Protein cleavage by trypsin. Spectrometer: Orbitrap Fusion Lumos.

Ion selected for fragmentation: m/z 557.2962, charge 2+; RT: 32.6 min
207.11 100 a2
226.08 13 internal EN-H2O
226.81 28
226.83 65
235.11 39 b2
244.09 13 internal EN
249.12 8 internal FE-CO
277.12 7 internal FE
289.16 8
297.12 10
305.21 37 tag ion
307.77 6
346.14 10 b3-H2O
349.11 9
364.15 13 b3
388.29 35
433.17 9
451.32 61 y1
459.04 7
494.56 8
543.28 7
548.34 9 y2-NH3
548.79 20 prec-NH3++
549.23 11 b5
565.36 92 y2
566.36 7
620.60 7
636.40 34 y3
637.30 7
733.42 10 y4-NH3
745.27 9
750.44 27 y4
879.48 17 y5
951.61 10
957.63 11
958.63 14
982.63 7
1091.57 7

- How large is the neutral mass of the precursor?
  1112.578 Da, i.e. (m/z − 1.00728) × 2.

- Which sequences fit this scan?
  SFENANK[TMTpro], 99%

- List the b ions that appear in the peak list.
  b2, b3 and b5.